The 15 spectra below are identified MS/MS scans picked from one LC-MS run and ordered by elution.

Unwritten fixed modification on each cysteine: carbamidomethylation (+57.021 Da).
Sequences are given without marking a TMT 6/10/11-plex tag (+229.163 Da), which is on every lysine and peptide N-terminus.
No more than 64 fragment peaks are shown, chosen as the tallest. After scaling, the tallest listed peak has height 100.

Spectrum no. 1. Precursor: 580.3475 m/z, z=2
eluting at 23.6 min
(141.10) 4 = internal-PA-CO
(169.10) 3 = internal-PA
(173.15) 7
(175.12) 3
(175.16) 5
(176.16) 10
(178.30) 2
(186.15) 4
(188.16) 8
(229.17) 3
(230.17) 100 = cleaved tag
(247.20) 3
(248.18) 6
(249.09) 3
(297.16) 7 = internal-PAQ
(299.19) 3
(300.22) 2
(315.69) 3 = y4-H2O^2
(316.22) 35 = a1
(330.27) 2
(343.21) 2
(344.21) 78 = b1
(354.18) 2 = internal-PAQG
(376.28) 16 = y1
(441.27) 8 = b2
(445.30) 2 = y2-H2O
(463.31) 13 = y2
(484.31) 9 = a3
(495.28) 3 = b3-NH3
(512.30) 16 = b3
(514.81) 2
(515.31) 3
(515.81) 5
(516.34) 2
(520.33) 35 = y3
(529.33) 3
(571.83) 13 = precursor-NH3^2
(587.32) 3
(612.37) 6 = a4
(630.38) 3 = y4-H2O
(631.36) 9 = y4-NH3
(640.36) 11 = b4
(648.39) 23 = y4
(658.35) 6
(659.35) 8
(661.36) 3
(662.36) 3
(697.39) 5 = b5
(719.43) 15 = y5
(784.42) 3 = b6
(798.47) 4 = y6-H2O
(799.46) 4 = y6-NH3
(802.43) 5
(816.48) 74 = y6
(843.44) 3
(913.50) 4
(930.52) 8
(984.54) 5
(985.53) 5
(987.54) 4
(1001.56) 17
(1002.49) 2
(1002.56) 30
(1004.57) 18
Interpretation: NPAQGSK
Match probability: 99%
Mods: only the fixed ones
Share of listed intensity explained: 71%
Organism: Mus musculus

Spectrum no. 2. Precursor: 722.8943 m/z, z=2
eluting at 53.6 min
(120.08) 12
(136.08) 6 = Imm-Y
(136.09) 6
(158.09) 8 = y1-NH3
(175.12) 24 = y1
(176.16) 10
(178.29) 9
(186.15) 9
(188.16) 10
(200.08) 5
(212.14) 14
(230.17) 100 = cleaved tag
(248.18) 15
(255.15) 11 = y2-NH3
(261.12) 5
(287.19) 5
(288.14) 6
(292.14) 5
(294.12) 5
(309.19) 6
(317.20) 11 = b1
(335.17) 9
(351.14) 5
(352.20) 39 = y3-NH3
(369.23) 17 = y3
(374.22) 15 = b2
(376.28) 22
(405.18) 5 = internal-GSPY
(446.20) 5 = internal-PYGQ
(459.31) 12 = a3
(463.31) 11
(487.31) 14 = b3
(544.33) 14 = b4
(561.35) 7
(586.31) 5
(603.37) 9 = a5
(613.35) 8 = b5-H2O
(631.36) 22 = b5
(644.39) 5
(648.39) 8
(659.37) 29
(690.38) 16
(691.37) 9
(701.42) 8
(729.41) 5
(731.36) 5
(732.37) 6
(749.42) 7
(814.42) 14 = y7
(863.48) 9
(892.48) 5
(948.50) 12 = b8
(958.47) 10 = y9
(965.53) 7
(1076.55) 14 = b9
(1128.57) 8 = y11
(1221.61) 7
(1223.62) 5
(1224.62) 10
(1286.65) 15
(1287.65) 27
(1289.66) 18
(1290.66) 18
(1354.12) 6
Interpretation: SGLGSPYGQPPR
Match probability: 99%
Mods: only the fixed ones
Share of listed intensity explained: 48%
Organism: Mus musculus

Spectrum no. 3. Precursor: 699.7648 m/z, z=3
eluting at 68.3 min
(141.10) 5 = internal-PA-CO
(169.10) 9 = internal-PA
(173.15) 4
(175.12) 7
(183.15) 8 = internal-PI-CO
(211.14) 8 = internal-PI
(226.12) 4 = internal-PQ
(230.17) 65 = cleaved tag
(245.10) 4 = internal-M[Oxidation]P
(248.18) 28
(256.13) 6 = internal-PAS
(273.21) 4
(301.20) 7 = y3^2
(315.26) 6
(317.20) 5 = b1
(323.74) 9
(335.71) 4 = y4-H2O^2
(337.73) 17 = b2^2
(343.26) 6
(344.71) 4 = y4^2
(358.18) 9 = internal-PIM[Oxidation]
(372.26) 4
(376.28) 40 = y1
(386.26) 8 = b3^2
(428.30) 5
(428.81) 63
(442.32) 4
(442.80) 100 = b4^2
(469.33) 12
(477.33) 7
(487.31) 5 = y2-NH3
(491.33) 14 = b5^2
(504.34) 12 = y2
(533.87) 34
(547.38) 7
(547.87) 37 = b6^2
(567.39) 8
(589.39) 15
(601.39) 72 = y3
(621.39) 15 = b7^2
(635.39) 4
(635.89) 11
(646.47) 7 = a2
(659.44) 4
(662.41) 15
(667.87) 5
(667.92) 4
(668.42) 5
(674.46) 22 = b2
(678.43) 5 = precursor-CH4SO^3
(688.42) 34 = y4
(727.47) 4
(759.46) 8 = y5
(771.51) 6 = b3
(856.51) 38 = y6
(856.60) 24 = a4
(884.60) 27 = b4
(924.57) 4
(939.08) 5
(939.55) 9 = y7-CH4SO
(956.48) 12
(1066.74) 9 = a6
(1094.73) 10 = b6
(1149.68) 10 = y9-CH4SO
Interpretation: SKPIPIM[Oxidation]PASPQK
Match probability: 99%
Mods: oxidation on M7
Share of listed intensity explained: 69%
Organism: Mus musculus

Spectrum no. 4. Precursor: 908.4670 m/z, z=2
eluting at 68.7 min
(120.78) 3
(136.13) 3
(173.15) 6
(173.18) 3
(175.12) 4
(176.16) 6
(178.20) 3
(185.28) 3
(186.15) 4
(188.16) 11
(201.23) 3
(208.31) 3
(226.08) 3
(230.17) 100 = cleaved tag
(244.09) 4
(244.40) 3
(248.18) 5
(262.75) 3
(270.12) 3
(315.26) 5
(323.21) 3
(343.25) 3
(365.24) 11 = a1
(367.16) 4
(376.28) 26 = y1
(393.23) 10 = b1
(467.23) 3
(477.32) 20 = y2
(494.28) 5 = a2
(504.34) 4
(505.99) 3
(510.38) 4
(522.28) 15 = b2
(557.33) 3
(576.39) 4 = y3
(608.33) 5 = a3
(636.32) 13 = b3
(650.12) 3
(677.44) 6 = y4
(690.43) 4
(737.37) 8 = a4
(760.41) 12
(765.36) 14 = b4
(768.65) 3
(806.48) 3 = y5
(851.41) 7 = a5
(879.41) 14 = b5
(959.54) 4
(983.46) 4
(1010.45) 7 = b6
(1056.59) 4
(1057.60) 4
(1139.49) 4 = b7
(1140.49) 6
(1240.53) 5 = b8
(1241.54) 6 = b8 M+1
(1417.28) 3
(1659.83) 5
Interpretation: YENENMETVTK
Match probability: 99%
Mods: only the fixed ones
Share of listed intensity explained: 65%
Organism: Mus musculus

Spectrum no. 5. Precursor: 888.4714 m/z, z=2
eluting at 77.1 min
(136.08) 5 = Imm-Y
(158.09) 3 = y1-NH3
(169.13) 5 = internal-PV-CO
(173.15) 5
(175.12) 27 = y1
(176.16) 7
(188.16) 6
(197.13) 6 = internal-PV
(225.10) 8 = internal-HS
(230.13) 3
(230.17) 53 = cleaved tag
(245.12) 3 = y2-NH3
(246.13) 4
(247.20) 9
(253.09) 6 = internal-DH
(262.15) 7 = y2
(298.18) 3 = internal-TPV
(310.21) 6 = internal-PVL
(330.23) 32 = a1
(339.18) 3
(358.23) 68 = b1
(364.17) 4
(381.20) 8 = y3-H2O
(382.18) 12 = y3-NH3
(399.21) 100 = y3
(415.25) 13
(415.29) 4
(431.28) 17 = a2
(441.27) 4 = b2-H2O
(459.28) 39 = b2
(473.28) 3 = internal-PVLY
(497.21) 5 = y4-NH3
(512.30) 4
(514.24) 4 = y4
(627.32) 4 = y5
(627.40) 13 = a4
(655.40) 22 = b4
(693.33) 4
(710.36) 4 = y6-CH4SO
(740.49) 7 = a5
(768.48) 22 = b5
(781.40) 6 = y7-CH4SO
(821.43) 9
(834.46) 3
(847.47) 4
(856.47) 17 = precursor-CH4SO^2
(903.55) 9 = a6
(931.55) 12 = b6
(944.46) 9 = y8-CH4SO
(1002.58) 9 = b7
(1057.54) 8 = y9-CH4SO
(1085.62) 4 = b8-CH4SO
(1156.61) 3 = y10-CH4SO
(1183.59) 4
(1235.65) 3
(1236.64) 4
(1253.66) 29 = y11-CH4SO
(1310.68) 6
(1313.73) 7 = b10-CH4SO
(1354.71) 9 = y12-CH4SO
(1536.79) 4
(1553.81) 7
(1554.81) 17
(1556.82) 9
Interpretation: QTPVLYAM[Oxidation]LDHSR
Match probability: 99%
Mods: oxidation on M8
Share of listed intensity explained: 82%
Organism: Mus musculus

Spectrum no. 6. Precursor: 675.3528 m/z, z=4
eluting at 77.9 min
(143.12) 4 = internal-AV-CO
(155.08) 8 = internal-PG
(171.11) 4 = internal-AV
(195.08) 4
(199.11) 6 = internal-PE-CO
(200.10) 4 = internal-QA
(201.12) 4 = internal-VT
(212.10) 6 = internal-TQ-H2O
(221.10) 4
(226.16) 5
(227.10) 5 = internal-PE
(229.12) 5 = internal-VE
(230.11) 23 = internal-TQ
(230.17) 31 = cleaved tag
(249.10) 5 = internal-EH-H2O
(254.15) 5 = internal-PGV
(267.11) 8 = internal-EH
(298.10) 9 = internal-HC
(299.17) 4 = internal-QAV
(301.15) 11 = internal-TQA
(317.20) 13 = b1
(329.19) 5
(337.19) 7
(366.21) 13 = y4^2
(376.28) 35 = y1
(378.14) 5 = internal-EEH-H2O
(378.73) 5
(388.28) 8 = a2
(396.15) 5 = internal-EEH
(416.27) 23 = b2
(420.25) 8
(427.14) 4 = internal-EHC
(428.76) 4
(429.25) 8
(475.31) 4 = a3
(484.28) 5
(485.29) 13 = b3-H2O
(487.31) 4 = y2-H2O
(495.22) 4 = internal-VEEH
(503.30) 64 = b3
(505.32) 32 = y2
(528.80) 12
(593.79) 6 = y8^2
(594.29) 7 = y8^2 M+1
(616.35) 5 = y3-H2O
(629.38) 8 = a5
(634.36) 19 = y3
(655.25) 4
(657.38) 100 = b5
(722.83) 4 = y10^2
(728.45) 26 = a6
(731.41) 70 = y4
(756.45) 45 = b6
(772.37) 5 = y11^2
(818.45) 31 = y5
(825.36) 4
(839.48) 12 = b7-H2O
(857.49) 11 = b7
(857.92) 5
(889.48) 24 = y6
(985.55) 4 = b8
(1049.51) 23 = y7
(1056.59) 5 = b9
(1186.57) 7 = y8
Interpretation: SVSPGVTQAVVEEHCASPEEK
Match probability: 99%
Mods: only the fixed ones
Share of listed intensity explained: 91%
Organism: Mus musculus

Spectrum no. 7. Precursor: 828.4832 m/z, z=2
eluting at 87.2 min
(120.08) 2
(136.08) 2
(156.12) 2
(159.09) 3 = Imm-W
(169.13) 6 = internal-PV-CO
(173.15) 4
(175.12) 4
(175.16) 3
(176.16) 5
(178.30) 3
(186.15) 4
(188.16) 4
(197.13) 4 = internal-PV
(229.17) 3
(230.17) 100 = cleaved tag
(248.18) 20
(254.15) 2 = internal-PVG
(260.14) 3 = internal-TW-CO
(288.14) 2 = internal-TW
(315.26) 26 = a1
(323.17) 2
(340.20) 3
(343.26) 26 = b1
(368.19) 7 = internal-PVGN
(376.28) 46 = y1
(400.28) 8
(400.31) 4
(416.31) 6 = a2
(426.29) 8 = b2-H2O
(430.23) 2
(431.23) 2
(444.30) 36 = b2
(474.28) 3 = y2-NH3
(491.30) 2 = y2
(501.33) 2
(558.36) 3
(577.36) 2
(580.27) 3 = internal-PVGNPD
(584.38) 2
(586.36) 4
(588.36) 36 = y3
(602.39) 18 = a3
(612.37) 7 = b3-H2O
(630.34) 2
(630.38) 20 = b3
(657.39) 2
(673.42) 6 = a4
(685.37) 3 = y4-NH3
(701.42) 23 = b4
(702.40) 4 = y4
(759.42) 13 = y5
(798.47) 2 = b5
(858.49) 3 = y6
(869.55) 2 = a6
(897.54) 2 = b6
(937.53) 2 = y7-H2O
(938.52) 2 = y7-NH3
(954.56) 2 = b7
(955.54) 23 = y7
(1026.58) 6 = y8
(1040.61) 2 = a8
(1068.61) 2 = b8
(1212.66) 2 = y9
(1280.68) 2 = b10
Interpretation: ITWAPVGNPDK
Match probability: 99%
Mods: only the fixed ones
Share of listed intensity explained: 84%
Organism: Mus musculus

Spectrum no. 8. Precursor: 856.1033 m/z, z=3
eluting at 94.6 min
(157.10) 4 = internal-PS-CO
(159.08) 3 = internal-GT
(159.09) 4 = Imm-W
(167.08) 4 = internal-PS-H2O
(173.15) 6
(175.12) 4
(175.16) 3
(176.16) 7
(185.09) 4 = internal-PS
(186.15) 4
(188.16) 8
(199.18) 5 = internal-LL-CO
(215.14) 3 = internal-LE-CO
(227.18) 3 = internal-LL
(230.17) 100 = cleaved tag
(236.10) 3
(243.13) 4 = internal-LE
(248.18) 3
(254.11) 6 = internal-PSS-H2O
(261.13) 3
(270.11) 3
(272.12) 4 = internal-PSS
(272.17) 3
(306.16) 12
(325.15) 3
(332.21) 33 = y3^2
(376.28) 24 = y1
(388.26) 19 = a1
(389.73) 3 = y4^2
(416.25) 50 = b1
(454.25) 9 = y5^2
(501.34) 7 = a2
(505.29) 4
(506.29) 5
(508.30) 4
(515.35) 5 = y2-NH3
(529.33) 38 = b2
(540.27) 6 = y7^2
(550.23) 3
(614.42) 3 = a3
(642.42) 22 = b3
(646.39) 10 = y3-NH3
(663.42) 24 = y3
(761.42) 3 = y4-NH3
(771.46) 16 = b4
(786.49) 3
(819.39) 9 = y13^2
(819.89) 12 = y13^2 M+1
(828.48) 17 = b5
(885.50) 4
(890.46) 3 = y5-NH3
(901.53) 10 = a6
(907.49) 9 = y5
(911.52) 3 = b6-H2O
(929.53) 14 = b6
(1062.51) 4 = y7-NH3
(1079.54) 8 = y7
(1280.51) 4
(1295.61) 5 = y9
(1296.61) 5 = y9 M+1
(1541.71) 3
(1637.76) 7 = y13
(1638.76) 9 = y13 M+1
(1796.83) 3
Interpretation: WLLEGTPSSASEGDEDMRK
Match probability: 99%
Mods: only the fixed ones
Share of listed intensity explained: 85%
Organism: Mus musculus

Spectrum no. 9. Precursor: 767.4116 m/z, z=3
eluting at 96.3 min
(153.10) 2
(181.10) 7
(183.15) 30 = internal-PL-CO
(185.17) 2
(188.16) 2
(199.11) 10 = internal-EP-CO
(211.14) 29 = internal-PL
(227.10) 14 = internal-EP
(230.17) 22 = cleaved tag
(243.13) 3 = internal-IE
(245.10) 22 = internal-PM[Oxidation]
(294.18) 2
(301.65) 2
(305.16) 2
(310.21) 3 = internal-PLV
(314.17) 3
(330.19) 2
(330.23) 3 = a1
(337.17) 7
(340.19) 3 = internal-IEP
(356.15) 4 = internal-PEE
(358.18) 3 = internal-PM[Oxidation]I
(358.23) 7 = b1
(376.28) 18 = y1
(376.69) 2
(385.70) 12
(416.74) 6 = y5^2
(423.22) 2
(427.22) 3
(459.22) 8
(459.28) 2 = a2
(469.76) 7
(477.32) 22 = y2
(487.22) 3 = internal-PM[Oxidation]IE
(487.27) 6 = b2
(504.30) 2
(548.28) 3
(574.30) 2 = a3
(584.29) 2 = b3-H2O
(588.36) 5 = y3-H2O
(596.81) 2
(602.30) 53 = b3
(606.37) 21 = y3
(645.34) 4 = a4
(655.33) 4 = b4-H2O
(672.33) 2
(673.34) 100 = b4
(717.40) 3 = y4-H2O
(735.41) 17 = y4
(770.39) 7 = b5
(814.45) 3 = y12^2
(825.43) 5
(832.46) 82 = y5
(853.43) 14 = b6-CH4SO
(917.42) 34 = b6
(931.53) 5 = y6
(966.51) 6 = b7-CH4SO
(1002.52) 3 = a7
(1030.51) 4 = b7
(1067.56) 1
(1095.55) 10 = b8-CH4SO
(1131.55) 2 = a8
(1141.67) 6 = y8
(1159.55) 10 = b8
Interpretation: QEDAPM[Oxidation]IEPLVPEETK
Match probability: 99%
Mods: oxidation on M6
Share of listed intensity explained: 89%
Organism: Mus musculus

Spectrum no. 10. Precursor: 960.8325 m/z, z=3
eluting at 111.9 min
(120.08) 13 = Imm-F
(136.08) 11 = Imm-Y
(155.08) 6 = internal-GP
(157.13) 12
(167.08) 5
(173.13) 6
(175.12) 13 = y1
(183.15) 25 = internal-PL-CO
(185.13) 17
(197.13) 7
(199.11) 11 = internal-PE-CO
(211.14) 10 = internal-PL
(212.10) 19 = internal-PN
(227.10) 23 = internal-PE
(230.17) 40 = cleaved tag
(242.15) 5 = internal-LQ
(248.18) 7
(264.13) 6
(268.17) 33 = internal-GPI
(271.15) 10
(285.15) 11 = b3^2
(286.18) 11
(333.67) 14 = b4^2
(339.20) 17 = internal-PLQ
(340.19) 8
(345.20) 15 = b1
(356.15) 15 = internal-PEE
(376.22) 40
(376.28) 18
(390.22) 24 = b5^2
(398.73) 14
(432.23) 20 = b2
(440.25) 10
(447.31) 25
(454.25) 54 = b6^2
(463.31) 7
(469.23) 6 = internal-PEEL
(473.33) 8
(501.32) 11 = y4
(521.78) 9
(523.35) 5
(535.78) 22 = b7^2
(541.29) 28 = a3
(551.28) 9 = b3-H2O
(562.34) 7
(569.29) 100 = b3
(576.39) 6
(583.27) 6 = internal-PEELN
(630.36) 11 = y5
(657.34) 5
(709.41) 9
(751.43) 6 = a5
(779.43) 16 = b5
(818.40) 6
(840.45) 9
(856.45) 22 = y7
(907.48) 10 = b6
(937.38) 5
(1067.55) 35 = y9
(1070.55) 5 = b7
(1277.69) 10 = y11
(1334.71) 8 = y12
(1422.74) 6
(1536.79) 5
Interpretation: DSHPLQYLEFSGPIPNPEELNVR
Match probability: 99%
Mods: only the fixed ones
Share of listed intensity explained: 71%
Organism: Mus musculus

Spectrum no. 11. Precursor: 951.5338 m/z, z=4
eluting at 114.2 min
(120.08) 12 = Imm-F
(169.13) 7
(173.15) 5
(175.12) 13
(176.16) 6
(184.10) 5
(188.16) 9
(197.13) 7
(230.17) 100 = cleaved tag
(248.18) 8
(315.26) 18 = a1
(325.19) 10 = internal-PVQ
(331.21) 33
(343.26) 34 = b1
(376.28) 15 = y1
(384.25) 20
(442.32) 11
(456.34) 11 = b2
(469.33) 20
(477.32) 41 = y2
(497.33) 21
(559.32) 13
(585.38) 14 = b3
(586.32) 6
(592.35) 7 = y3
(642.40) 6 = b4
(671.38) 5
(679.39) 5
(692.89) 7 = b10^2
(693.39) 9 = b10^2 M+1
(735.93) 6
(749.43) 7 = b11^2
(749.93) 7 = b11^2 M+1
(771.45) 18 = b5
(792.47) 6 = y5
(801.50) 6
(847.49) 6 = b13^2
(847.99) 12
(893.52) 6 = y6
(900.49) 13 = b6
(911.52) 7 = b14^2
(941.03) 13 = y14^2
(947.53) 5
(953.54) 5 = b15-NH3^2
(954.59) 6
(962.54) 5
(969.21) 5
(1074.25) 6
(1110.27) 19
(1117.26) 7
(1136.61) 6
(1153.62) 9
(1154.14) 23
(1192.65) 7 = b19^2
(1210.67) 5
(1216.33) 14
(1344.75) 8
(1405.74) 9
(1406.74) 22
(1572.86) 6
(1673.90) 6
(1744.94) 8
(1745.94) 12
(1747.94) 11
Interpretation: LLEGEENRITIPVQTFSNLQIRETSLDTK
Match probability: 99%
Mods: only the fixed ones
Share of listed intensity explained: 48%
Organism: Mus musculus

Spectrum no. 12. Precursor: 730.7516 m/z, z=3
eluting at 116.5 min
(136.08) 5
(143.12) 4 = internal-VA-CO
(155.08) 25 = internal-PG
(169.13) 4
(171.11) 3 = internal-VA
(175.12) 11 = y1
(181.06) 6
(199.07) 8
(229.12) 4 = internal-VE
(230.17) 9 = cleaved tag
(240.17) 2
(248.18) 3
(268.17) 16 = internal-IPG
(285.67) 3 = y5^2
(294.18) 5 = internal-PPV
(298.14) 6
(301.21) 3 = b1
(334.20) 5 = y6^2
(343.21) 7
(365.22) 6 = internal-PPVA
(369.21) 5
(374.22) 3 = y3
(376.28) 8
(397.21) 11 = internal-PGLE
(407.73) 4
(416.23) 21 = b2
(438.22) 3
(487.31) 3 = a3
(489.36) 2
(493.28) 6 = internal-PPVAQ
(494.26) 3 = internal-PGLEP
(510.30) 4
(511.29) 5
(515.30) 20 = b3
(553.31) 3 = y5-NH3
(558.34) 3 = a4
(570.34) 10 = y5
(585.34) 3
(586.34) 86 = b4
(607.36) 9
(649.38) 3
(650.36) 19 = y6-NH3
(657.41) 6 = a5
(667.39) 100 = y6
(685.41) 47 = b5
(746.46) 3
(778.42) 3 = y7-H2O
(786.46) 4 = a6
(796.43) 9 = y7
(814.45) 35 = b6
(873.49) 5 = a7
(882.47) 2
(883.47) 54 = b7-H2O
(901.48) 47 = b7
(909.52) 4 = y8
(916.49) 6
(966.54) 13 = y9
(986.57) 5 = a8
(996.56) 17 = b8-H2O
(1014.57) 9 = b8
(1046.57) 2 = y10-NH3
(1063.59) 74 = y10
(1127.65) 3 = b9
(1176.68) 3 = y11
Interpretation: ADVAVESLIPGLEPPVAQR
Match probability: 99%
Mods: only the fixed ones
Share of listed intensity explained: 88%
Organism: Mus musculus

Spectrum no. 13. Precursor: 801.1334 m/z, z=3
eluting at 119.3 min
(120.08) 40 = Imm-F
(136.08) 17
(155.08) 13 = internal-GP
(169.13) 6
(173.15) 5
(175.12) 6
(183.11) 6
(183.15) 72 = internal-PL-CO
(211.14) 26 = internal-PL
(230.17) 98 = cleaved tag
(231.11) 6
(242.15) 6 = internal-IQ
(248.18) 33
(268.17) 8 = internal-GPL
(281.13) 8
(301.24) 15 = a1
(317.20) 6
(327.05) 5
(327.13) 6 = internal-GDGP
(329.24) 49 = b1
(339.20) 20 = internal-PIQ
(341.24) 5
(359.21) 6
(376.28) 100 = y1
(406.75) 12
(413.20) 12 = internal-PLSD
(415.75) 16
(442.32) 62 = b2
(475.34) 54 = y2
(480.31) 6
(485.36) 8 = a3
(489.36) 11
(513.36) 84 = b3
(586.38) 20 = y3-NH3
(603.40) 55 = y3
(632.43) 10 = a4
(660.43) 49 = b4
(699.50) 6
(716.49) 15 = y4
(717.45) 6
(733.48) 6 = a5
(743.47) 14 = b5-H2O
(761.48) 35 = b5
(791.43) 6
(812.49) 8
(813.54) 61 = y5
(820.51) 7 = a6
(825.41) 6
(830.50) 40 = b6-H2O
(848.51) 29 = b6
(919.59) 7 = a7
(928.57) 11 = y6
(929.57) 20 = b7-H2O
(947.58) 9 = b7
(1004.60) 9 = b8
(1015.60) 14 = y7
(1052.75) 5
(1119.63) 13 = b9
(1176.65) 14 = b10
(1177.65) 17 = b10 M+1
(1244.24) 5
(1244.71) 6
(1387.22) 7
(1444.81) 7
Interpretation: VLAFTSVGDGPLSDPIQVK
Match probability: 99%
Mods: only the fixed ones
Share of listed intensity explained: 84%
Organism: Mus musculus

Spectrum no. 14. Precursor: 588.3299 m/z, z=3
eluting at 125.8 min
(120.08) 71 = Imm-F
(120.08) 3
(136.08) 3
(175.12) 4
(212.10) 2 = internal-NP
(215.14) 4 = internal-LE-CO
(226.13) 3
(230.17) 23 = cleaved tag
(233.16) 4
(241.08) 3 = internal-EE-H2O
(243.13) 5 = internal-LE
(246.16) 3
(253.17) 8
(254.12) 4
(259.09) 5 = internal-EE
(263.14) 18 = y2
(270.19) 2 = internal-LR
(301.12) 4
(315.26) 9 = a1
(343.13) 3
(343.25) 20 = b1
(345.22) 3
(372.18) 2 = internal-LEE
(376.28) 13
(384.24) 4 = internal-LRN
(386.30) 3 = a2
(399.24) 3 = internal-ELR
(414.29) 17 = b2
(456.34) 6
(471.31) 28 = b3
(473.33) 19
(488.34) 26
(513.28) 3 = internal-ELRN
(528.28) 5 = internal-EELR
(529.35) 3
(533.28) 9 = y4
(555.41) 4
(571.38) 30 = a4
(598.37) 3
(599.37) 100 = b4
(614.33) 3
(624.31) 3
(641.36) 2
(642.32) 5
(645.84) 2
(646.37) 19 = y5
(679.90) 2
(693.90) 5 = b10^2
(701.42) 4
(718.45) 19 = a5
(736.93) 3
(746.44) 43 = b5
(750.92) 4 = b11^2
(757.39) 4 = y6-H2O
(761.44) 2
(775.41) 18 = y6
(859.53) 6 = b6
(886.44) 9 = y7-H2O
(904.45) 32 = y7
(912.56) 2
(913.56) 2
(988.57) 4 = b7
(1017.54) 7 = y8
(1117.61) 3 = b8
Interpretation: LAGQFLEELRNPF
Match probability: 99%
Mods: only the fixed ones
Share of listed intensity explained: 78%
Organism: Mus musculus
Another precursor seems to contribute: LIVLDEIHLLHDDRGPVLEALVAR/5 at m/z 587.95, with y1 = 175.12, y2 = 246.16, y3 = 345.22, b2 = 456.34, y5 = 529.35, b3 = 555.41, b6 = 912.56

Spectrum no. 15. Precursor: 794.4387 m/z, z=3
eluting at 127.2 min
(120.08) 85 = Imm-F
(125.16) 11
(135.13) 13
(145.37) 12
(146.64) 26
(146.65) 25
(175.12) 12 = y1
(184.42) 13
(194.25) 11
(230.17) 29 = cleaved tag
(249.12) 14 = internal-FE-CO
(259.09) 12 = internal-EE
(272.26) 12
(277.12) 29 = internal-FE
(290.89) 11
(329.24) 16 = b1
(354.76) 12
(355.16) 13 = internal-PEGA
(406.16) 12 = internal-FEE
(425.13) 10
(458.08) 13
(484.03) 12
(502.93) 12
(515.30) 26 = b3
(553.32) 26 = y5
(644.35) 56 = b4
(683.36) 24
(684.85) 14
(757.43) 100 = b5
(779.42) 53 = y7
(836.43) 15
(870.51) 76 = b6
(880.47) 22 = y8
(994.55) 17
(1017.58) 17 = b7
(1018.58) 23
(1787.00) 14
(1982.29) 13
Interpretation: VADELLFEELLTPEGAHIR
Match probability: 99%
Mods: only the fixed ones
Share of listed intensity explained: 66%
Organism: Mus musculus

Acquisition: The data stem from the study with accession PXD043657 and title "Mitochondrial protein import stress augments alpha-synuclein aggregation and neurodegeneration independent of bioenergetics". Organism: Mus musculus. The digesting enzyme was trypsin. Spectra from Orbitrap Fusion Lumos.